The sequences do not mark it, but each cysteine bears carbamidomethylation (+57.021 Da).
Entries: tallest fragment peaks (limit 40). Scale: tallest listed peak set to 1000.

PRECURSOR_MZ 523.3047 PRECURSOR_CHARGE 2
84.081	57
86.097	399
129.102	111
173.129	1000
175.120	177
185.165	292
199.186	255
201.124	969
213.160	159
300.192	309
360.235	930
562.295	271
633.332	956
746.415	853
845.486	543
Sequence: LSVLSSAVNR
Estimated probability: 90%
Alternatives: nothing close
Calculated monoisotopic mass: 1044.5928 Da; Explained intensity: 78%; Cleavages seen: 4 of 9; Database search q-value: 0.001; Neutral mass: 1044.595 Da
Annotated peaks: 173.129 [a(2)], 201.124 [b(2)], 633.332 [y(6)], 746.415 [y(7)], 845.486 [y(8)], 86.097 [Imm-L/I], 300.192 [b(3)], 185.165 [internal VL-28], 175.120 [y(1)], 213.160 [internal VL]

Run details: This sample is of Rattus norvegicus origin. The sample: method: nanoLC-MS/MS, data-dependent acquisition, label-free. For digestion, trypsin was used.